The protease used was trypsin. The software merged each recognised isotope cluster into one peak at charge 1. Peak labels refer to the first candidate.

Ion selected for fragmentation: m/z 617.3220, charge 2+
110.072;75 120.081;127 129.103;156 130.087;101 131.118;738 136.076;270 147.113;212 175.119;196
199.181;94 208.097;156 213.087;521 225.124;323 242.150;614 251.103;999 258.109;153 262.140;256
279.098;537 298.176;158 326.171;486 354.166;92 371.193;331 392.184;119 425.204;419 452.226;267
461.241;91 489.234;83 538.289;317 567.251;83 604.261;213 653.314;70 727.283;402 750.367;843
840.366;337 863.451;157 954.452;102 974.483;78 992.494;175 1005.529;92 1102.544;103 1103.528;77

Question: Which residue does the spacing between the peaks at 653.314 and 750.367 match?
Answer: The distance between the peaks is 97.053, which fits the residue mass of proline (P), 97.053.

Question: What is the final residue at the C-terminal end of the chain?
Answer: K, lysine.

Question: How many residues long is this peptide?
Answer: Peptide length = 10 residues.

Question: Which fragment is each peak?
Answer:
129.103 → y1-H2O
130.087 → y1-NH3
136.076 → immonium Y
147.113 → y1
213.087 → int. PD
225.124 → b2-NH3
242.150 → b2
251.103 → int. YD-CO
258.109 → int. QE
262.140 → y2
279.098 → int. YD
326.171 → int. LPD
354.166 → b3-NH3
371.193 → b3
392.184 → int. DIY
425.204 → y3
489.234 → int. PDIY
538.289 → y4
604.261 → int. PDIYD
653.314 → y5
750.367 → y6
863.451 → y7
974.483 → y8-H2O
992.494 → y8
1102.544 → y9-H2O
1103.528 → y9-NH3

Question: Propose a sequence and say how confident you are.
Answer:
1. LQELPDIYDK [99%]

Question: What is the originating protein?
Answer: CDK5RAP3-like protein (LOC118269990, A0A9R0D600, Spodoptera frugiperda), residues 182 to 191; number of other genes with the same peptide: 1.